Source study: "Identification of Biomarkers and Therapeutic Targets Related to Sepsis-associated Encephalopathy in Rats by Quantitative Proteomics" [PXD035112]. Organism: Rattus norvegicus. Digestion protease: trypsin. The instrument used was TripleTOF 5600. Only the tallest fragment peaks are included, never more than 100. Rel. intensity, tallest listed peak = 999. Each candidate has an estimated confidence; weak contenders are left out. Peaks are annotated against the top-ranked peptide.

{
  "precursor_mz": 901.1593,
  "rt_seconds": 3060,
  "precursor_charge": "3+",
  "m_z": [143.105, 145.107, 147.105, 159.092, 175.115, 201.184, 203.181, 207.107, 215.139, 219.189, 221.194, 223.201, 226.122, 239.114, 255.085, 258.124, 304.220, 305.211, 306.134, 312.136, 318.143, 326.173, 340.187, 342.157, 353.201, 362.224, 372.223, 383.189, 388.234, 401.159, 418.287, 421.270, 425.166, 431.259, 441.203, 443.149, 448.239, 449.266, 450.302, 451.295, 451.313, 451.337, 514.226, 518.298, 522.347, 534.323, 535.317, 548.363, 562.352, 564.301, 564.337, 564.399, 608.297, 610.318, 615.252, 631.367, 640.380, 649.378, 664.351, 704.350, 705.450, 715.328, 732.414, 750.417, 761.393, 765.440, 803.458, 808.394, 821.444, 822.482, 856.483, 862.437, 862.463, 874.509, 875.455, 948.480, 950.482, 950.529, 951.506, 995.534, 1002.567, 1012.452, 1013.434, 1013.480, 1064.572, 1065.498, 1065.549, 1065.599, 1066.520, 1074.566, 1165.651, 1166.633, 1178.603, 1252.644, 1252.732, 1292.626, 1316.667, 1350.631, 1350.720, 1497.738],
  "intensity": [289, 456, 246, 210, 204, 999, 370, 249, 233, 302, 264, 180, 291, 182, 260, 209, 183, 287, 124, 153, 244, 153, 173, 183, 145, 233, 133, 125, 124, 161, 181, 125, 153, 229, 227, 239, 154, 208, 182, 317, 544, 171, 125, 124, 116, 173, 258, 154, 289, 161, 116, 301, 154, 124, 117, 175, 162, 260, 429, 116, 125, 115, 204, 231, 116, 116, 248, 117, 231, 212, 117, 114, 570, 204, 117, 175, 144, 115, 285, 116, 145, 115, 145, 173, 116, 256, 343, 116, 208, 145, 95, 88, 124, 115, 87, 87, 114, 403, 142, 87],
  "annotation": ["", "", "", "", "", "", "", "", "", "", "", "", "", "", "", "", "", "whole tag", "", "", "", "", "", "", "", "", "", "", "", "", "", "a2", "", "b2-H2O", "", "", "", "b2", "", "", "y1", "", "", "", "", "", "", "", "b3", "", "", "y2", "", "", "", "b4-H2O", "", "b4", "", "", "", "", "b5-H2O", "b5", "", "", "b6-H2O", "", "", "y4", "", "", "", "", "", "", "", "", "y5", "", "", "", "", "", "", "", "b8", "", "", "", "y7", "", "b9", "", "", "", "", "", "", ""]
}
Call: (+304.21)-GSLSTAEDLGDVSTLEEELK(+304.21)
Est. probability: 0.99
Modified residues: an iTRAQ 8-plex tag on the N-terminus and an iTRAQ 8-plex tag on K20 | Elemental formula: C101[13C]14H193N27[15N]2O44 | Monoisotopic mass: 2700.4167 Da | Precursor mass error: +14.6 ppm | Share of listed intensity explained: 21% | Bond coverage: 11 of 19 | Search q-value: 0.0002 | Precursor neutral mass: 2700.456 Da